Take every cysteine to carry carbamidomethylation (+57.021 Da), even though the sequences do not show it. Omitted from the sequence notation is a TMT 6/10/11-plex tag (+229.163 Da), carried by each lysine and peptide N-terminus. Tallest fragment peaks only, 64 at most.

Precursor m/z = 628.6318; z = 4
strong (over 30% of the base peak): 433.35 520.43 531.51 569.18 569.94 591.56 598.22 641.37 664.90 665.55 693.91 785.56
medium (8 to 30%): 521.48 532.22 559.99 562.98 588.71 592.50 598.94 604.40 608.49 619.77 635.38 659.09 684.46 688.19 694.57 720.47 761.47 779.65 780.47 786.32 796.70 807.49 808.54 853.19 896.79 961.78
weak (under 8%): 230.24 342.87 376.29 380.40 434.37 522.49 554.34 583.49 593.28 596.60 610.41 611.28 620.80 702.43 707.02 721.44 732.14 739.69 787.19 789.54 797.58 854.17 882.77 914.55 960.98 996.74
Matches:
1) PKPKPNQNLSEASGK - 0.99
Modified residues: only the fixed ones | Formula: C100[13C]16H195N25[15N]4O31 | Monoisotopic mass: 2510.4992 Da | Backbone bonds with an ion: 9 of 14 | Source protein: Synaptopodin (SYNPO, Q8N3V7) | Protein positions: 709-723 | Observed mass: 2510.498 Da | Residues whose order the peaks leave open: P1-K2, P3-Q7
Peak identities:
y1	376.29
y2	433.35
y3	520.43
y4	591.56
y5	720.47
y6	807.49
y13 2+	914.55
b2	684.46
b2 2+	342.87
b7 2+	739.69
b8 2+	796.70
b8 3+	531.51
b9 2+	853.19
b9 3+	569.18
b10 2+	896.79
b10 3+	598.22
b11 3+	641.37
b12 2+	996.74
b12 3+	664.90
b13 3+	693.91
y5-H2O	702.43
y6-H2O	789.54
y2 iso1	434.37
y3 iso1	521.48
y5 iso1	721.44
y6 iso1	808.54

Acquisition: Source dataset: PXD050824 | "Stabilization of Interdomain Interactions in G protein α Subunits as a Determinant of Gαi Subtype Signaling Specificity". Organism of origin: Homo sapiens. Proteins were cut into peptides with trypsin. The spectra come from Orbitrap Fusion, and fragmentation was by CID. Expect fragment mass errors of up to 0.5 m/z.